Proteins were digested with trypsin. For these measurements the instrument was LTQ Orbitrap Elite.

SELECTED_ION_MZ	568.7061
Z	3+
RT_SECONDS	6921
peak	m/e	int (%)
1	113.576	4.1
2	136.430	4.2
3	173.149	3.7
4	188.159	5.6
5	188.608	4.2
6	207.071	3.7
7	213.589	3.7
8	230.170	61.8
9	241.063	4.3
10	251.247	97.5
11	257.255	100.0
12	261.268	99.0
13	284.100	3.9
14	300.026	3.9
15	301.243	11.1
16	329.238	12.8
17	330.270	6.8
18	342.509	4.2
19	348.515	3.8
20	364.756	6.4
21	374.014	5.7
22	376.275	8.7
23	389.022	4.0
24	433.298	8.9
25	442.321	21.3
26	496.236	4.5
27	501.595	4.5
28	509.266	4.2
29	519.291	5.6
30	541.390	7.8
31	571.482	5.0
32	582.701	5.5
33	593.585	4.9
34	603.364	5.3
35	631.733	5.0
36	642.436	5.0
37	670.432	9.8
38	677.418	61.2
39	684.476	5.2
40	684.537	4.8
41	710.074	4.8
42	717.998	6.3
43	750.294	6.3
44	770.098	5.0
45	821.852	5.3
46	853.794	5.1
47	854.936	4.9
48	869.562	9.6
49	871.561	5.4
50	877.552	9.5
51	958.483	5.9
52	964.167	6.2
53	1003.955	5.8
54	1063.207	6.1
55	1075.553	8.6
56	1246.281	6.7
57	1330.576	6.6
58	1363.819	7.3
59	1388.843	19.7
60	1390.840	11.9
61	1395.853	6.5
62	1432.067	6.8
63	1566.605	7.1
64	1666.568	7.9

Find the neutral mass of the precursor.
With 1.00728 as the proton mass, (m/z − 1.00728) × 3 = 1703.096 Da.

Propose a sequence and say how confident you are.
#1 (tmt)-VIVEK(tmt)PFGK(tmt) | high, 99%

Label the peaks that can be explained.
230.170: intact tag; 301.243: a1; 329.238: b1; 376.275: y1; 433.298: y2; 442.321: b2; 541.390: b3; 642.436: a4; 670.432: b4; 677.418: y4

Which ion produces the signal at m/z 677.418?
You are looking at y4 at m/z 677.418, which corresponds to the last 4 residues (PFGK), charge 1+.

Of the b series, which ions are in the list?
b1, b2, b3 and b4.